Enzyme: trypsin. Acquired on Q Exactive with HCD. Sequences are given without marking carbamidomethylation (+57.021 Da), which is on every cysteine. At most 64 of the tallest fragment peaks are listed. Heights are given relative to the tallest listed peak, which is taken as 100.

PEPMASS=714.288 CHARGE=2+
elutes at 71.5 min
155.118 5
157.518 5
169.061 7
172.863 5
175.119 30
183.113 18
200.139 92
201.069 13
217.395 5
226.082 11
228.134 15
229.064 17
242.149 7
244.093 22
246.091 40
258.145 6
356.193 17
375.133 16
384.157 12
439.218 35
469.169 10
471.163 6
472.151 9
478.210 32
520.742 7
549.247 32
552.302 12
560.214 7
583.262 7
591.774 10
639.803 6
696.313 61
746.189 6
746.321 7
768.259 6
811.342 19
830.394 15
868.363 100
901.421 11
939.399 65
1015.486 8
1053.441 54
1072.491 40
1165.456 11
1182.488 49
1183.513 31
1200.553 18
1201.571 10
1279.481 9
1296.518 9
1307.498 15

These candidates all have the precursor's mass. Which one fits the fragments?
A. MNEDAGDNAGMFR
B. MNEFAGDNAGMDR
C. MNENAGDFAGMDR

MNENAGDFAGMDR (C). Matched b and y ions per candidate: 6 for A, 8 for B and 13 for C.

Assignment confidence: confident
Annotation:
868.363 → y8
939.399 → y9
696.313 → y6
1053.441 → y10
1182.488 → y11
246.091 → b2
478.210 → y4
549.247 → y5
175.119 → y1
244.093 → NE internal
811.342 → y7
229.064 → b2-NH3
375.133 → b3
226.082 → NE-H2O internal
1165.456 → y11-NH3
472.151 → b4-NH3
1296.518 → y12
560.214 → b5
471.163 → b4-H2O
Likely interfering peptide: NLQGNADYIYEK, 2+, precursor 714.34. Ions: b2 228.134, b3 356.193, y3 439.218, y4 552.302, y6 830.394, y9 1072.491, y10 1200.553